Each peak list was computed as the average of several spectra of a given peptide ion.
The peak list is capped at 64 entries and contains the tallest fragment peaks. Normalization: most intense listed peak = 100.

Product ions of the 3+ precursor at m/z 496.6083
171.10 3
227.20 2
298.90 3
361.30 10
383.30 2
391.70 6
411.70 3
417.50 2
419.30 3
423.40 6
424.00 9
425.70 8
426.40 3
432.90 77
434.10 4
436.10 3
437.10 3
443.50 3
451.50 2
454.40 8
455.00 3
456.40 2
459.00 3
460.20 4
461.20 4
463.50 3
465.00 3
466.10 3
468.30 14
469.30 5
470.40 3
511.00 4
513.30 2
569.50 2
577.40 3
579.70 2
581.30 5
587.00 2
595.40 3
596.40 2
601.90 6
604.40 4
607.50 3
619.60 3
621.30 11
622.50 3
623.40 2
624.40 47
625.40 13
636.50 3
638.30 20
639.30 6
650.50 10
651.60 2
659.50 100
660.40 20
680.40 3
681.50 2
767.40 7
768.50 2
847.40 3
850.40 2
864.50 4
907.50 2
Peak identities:
468.30 → y4
581.30 → y5
638.30 → y6
767.40 → y7
864.50 → y8
432.90 → y8(2+)
601.90 → y11(2+)
659.50 → y12(2+)
171.10 → b2
624.40 → b6
361.30 → b7(2+)
850.40 → b8
425.70 → b8(2+)
907.50 → b9
454.40 → b9(2+)
621.30 → y6-NH3
424.00 → y8-H2O(2+)
650.50 → y12-H2O(2+)
469.30 → y4+i
625.40 → b6+i
639.30 → y6+i
768.50 → y7+i
Proposed peptide: GIDKPIPEGLYSAK, 99%
Mods: none | Elemental formula: C68H110N16O21 | Cleavages seen: 7 of 13 | Organism: Escherichia coli | Residues whose order the peaks leave open: G1-I2, K4-I6, Y11-K14

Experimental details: Derived from Escherichia coli. Frag. method: CID. MS2 resolution: low (0.5 m/z tolerance).